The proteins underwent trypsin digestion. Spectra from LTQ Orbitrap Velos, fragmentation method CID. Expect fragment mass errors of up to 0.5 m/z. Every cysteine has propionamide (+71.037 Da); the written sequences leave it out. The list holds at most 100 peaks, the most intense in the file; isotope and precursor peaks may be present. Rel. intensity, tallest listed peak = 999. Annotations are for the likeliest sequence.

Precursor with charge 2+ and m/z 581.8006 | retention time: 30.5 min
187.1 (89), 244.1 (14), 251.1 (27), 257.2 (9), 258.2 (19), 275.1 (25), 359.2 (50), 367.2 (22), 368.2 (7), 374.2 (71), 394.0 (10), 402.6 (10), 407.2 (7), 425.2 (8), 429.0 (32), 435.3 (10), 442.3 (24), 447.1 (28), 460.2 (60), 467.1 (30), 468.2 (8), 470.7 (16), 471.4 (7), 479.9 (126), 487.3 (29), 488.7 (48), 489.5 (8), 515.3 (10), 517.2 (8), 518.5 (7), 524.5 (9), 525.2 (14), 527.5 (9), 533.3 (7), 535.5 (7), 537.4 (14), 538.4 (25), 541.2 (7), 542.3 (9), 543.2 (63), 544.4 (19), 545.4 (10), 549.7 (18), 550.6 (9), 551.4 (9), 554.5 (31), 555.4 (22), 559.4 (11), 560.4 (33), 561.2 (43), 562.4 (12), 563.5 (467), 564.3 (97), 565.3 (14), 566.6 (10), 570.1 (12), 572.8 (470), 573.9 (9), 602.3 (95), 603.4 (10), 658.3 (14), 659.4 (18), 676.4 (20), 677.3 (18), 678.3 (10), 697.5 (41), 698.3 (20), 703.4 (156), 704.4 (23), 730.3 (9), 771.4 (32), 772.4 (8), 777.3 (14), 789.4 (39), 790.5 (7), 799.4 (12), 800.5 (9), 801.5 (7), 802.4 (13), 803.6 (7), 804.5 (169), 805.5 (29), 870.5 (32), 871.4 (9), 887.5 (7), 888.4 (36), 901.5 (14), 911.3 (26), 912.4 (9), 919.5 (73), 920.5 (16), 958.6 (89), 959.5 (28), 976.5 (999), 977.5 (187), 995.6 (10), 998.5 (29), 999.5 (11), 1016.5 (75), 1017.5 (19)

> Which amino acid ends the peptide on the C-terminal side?
Lysine [K].

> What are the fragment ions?
275.1 → y2
374.2 → y3
487.3 → y4
602.3 → y5
703.4 → y6
804.5 → y7
919.5 → y8
976.5 → y9
488.7 → y9²⁺
538.4 → y10²⁺
187.1 → b2
359.2 → b4
460.2 → b5
561.2 → b6
789.4 → b8
888.4 → b9
1016.5 → b10
958.6 → y9-H2O
479.9 → y9-H2O²⁺
442.3 → b5-H2O
543.2 → b6-H2O
771.4 → b8-H2O
870.5 → b9-H2O
998.5 → b10-H2O
572.8 → precursor-H2O²⁺
562.4 → b6 isotope
603.4 → y5 isotope
704.4 → y6 isotope
772.4 → b8-H2O isotope
790.5 → b8 isotope
805.5 → y7 isotope
871.4 → b9-H2O isotope
920.5 → y8 isotope
977.5 → y9 isotope
1017.5 → b10 isotope

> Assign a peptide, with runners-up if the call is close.
SVGDTTDIVQK
How sure: near certain, 99%

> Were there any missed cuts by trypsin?
No missed cleavages.

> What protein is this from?
Histidine--tRNA ligase (hisS, Q183H5), residues 53 to 63.

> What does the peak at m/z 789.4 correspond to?
m/z 789.4, ion b8, the first 8 residues (SVGDTTDI), charge 1+.